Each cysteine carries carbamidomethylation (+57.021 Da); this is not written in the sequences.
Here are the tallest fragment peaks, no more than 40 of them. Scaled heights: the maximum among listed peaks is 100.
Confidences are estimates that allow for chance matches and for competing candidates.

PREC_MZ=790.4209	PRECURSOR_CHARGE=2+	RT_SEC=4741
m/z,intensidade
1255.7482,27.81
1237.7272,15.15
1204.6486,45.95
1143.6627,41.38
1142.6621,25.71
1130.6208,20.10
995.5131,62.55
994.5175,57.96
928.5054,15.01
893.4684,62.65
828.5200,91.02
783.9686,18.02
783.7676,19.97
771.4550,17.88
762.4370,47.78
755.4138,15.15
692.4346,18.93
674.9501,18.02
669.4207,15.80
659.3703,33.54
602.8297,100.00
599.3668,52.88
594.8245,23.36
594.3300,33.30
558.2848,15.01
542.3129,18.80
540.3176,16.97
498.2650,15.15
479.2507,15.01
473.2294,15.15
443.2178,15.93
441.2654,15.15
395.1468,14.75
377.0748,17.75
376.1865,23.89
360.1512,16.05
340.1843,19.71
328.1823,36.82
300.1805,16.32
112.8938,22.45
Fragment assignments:
340.1843 → internal PEL
376.1865 → b3
473.2294 → b4
599.3668 → y5
602.8297 → y10²⁺
659.3703 → y11²⁺
762.4370 → y6
893.4684 → y7
994.5175 → y8
995.5131 → y8 iso1
1204.6486 → y10
Putative peptide: FDLPITMYPELLK - 0.50 / FDLPITMYPELIK - 0.50
These differ only by I and L, which have the same mass.

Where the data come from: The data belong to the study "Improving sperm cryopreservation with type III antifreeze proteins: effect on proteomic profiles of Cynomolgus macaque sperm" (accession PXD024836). The sample: organism: Macaca fascicularis; material: sperm. Cleavage enzyme: trypsin. The mass spectrometer used for acquisition was timsTOF Pro.